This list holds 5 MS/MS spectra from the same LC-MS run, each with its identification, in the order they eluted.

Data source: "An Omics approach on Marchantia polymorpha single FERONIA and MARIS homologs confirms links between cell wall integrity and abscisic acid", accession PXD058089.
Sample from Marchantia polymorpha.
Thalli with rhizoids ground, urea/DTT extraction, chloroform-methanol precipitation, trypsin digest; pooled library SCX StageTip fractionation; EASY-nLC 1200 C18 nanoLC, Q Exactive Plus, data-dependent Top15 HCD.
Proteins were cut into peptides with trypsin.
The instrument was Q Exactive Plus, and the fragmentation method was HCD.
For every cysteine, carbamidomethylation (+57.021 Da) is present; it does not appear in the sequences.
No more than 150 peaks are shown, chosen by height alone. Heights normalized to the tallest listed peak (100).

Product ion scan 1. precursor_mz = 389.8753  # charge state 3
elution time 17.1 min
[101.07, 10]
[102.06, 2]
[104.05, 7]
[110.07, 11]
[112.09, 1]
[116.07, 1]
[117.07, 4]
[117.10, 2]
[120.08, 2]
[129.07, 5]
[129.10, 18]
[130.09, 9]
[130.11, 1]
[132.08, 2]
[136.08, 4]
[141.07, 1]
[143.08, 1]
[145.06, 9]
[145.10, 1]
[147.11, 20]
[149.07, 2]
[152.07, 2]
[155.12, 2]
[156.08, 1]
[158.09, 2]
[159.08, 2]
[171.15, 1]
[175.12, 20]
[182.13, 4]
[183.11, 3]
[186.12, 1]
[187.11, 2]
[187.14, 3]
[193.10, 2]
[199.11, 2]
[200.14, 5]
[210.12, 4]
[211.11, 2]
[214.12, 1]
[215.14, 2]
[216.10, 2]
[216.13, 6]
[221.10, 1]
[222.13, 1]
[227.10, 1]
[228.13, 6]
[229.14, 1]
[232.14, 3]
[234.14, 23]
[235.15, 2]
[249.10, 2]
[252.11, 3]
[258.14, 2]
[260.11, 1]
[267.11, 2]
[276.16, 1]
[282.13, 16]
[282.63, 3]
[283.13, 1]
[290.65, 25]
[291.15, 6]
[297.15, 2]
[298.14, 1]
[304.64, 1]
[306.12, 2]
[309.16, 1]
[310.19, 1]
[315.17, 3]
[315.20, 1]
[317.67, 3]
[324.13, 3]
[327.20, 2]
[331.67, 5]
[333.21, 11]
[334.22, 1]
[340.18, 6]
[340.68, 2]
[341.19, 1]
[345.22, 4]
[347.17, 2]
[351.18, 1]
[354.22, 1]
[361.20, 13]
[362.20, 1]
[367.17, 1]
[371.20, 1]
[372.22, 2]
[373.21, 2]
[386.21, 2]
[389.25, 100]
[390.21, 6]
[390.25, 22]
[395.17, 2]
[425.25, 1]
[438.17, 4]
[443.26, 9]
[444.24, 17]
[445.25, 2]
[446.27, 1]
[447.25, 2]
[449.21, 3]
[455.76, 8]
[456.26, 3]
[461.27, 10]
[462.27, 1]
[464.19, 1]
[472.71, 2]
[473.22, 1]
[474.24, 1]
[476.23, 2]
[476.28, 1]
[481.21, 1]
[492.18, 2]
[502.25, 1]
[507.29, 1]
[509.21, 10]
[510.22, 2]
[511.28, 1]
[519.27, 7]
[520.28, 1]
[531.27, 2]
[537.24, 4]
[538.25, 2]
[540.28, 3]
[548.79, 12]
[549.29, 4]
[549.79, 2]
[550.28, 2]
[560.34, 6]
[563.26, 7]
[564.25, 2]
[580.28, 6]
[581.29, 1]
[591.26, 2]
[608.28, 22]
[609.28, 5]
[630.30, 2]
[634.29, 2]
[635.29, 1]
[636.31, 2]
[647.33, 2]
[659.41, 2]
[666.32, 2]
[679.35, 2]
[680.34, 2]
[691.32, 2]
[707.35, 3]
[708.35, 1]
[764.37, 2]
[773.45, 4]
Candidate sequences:
#1 AGEHNVVQVSK - 99%
PTMs: none
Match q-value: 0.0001
Peaks accounted for: y_2 (234.14) | b_6 (608.28) | y_1 (147.11) | y_1-H2O (129.10) | y_4-NH3 (444.24) | y_10++ (548.79) | imm(H) (110.07) | y_3 (333.21) | y_4 (461.27) | a_2 (101.07) | b_5 (509.21) | y_4-H2O (443.26) | y_1-NH3 (130.09) | y_8++ (455.76) | internal VQ (228.13) | y_2-H2O (216.13) | y_5 (560.34) | a_6 (580.28) | b_6 isotope (609.28) | b_2 (129.07) | internal VQ-CO (200.14) | y_7 (773.45) | y_10++ isotope (549.29) | internal GEHN (438.17) | internal QVS (315.17) | internal GEH (324.13) | y_10-NH3++ (540.28) | y_8++ isotope (456.26) | internal HN (252.11) | b_7 (707.35) | internal GEH-H2O (306.12) | b_4 (395.17) | b_6-NH3 (591.26) | internal EH (267.11) | imm(E) (102.06) | y_8-NH3++ (447.25) | y_6 (659.41) | y_4-NH3 isotope (445.25) | y_10++ 2nd isotope (549.79) | internal EH-H2O (249.10) | internal VVQ (327.20) | internal QVS-H2O (297.15) | y_2 isotope (235.15) | a_7 (679.35) | internal VS (187.11) | b_5-NH3 (492.18) | y_9++ (520.28) | y_3 isotope (334.22) | y_1-H2O isotope (130.11) | a_6 isotope (581.29) | internal NV (214.12) | internal NV-CO (186.12) | b_10-H2O++ (502.25) | a_5 (481.21) | y_4 isotope (462.27) | a_4 (367.17) | y_9-H2O++ (511.28) | internal HNV (351.18) | y_3-H2O (315.20) | y_4-H2O++ (222.13) | b_7 isotope (708.35) | internal VQ isotope (229.14) | b_6++ (304.64)

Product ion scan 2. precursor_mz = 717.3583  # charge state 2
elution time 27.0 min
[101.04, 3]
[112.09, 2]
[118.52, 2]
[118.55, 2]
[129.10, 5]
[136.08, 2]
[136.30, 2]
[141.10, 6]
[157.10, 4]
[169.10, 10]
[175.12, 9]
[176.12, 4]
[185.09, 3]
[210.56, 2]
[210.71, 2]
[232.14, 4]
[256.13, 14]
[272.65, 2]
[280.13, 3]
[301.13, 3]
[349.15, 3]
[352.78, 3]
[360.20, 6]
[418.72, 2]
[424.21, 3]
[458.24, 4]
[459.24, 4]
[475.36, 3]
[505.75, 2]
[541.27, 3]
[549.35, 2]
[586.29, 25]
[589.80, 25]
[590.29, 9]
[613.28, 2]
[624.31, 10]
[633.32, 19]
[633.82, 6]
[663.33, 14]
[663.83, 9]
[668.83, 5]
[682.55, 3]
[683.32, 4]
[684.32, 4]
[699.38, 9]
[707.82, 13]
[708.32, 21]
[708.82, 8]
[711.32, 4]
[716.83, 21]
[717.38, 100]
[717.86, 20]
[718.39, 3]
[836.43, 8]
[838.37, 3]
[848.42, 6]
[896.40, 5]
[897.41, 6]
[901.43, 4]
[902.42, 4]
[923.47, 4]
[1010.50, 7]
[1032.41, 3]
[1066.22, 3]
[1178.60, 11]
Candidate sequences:
#1 PASPASSHLPEGQR - 99%
PTMs: none
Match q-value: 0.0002
Peaks accounted for: y_5 (586.29) | y_11++ (589.80) | y_12++ (633.32) | b_3 (256.13) | y_11 (1178.60) | y_12-H2O++ (624.31) | b_2 (169.10) | y_6 (699.38) | y_11++ isotope (590.29) | y_1 (175.12) | y_7 (836.43) | y_9 (1010.50) | b_9 (848.42) | a_2 (141.10) | y_12++ isotope (633.82) | y_3 (360.20) | y_13++ (668.83) | y_8 (923.47) | internal SP-CO (157.10) | internal SP (185.09) | y_10++ (541.27) | b_5 (424.21) | imm(R-NH3) (112.09) | y_7++ (418.72) | y_9++ (505.75)

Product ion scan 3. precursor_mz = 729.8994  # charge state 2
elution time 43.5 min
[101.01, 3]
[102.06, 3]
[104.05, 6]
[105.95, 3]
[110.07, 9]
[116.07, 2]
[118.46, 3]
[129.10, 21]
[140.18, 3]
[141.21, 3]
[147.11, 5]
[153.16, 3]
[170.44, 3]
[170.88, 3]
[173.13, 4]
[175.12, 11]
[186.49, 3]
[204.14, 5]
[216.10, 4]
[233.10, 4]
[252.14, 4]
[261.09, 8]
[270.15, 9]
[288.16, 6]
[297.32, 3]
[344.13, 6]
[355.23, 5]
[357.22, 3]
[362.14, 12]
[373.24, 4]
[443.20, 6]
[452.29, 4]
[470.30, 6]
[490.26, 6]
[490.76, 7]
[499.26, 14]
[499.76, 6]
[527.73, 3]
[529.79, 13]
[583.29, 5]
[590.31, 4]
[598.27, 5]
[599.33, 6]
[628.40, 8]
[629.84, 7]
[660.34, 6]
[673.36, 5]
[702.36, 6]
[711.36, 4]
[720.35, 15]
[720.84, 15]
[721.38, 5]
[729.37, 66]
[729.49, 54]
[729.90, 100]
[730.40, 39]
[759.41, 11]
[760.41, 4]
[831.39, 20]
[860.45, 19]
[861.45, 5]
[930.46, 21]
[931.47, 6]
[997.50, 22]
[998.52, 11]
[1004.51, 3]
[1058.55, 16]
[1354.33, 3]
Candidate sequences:
#1 LSSIKVENVEANR - 99%
PTMs: none
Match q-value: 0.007
Peaks accounted for: p++ (729.90) | p++ isotope (730.40) | y_8 (930.46) | y_7 (831.39) | y_9 (1058.55) | y_9++ (529.79) | y_1 (175.12) | b_3-H2O (270.15) | b_6 (628.40) | y_11++ (629.84) | y_8 isotope (931.47) | internal IKVE (470.30) | y_6 (702.36) | b_3 (288.16) | y_12++ (673.36) | p-NH3++ (721.38) | a_2 (173.13) | internal KVE (357.22) | imm(E) (102.06)

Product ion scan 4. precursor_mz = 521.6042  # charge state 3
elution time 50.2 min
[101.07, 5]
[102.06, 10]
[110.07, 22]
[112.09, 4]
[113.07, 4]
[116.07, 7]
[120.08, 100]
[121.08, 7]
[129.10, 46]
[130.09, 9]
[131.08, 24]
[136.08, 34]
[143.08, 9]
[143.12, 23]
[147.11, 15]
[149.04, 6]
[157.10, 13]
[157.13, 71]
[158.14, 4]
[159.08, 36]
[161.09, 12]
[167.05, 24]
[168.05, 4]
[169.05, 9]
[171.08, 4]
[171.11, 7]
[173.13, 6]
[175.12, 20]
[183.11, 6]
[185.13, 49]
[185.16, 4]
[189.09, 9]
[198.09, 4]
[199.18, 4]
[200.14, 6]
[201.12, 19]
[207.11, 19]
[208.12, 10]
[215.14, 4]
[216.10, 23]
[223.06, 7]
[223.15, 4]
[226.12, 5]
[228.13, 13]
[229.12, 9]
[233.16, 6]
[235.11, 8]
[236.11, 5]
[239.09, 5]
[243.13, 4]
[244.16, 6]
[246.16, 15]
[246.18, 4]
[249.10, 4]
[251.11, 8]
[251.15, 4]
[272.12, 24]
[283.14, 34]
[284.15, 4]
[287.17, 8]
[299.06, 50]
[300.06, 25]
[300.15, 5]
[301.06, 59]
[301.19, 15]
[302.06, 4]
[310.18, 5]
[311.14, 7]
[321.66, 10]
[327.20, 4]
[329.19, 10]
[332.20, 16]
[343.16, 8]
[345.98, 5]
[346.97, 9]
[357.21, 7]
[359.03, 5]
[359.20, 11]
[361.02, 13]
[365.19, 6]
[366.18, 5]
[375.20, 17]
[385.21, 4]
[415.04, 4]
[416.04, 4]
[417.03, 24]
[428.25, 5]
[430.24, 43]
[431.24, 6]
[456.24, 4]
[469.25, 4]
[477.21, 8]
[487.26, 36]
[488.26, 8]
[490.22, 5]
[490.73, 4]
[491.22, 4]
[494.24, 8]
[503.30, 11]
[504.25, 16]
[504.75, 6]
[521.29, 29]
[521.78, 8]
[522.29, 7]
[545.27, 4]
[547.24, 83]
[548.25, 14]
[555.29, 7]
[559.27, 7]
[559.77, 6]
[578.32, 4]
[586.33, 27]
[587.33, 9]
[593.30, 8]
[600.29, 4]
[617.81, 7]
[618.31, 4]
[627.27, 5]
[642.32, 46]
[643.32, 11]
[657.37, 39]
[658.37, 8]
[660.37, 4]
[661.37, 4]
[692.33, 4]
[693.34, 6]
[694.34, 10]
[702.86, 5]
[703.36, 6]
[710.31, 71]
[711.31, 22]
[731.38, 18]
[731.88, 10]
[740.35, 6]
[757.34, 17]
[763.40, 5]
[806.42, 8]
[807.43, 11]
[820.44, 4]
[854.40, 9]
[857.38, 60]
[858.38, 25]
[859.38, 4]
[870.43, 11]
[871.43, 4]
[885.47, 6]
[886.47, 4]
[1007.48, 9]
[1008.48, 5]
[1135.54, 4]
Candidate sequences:
#1 TGGIVQHLDPDAPSR - 99%
PTMs: none
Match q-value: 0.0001
Peaks accounted for: y_6 (642.32) | y_4 (430.24) | b_2 (159.08) | a_2 (131.08) | b_3 (216.10) | imm(H) (110.07) | y_1 (175.12) | y_4-NH3++ (207.11) | y_14++ (731.38) | y_7 (757.34) | y_9++ (504.25) | internal GGI (228.13) | y_8 (870.43) | y_6 isotope (643.32) | y_3 (359.20) | y_14++ isotope (731.88) | y_6++ (321.66) | y_13-NH3++ (694.34) | y_9 (1007.48) | y_11++ (617.81) | y_10-H2O++ (559.27) | y_10-NH3++ (559.77) | internal VQH (365.19) | y_13++ isotope (703.36) | y_4 isotope (431.24) | y_13++ (702.86) | y_9 isotope (1008.48) | b_5 (428.25) | internal HLD (366.18) | imm(Q) (101.07) | y_5 (545.27) | y_10 (1135.54) | imm(R-NH3) (112.09) | b_3-H2O (198.09) | y_11++ isotope (618.31) | y_8 isotope (871.43) | internal GGIV (327.20)

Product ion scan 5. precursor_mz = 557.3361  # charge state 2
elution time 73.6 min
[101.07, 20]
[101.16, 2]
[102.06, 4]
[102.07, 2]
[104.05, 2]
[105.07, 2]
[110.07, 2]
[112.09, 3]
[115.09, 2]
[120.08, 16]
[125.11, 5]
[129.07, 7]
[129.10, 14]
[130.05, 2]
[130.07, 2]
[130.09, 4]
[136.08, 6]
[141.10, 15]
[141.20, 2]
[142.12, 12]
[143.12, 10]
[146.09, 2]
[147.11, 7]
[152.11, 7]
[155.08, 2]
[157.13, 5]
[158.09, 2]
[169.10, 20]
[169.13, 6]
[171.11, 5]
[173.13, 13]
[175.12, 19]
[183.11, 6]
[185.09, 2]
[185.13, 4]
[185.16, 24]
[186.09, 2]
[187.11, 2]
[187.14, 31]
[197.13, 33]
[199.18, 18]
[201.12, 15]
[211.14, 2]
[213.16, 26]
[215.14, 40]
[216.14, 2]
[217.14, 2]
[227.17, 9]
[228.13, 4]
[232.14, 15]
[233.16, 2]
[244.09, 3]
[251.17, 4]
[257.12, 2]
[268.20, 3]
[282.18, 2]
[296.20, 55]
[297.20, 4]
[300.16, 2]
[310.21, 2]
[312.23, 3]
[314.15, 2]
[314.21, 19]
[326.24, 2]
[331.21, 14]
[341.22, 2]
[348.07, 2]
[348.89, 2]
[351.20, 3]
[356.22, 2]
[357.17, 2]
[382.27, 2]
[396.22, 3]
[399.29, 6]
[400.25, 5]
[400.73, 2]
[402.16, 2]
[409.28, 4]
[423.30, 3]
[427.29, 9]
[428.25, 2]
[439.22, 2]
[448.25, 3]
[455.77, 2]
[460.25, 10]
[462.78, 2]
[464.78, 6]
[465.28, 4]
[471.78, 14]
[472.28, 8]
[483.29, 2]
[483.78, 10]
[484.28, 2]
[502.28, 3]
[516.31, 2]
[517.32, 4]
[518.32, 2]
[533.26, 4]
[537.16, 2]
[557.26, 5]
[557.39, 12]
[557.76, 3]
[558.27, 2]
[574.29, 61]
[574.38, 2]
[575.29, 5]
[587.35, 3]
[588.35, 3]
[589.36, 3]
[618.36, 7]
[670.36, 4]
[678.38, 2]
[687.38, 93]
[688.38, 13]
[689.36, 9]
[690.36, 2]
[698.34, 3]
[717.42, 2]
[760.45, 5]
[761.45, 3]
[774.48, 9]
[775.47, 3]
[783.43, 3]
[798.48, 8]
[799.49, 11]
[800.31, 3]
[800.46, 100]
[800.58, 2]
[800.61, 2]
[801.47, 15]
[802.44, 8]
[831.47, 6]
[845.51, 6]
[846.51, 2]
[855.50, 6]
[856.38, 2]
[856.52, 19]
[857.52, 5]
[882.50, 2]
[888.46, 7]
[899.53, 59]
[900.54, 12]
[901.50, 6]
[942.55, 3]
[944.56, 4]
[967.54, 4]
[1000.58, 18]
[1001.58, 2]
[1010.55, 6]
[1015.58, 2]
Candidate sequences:
#1 LTVLLNEVGR - 99%
PTMs: none
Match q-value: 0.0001
Peaks accounted for: y_7 (800.46) | y_6 (687.38) | y_5 (574.29) | y_8 (899.53) | b_3-H2O (296.20) | b_2 (215.14) | b_2-H2O (197.13) | a_2 (187.14) | internal VL (213.16) | internal VL-CO (185.16) | b_3 (314.21) | y_1 (175.12) | internal LL-CO (199.18) | y_9 (1000.58) | y_7 isotope (801.47) | internal TV (201.12) | y_2 (232.14) | y_3 (331.21) | y_6 isotope (688.38) | internal TV-CO (173.13) | y_8 isotope (900.54) | y_4 (460.25) | b_4 (427.29) | internal LL (227.17) | internal TV-H2O (183.11) | a_4 (399.29) | y_5 isotope (575.29) | y_6-NH3 (670.36) | internal LN (228.13) | b_3-H2O isotope (297.20) | imm(E) (102.06) | b_4-H2O (409.28) | y_7-NH3 (783.43) | imm(R-NH3) (112.09) | internal NE (244.09) | y_9 isotope (1001.58) | b_2 isotope (216.14) | internal VLL (326.24) | internal LLN (341.22) | y_8-NH3 (882.50) | internal LNE (357.17) | y_1-NH3 (158.09) | y_7++ (400.73)
Looks chimeric with: GAQGPLAELVR, charge 2, m/z 555.82; its peaks: b_2 (129.07) | b_3 (257.12) | b_4 (314.15) | y_4 (516.31) | y_5 (587.35)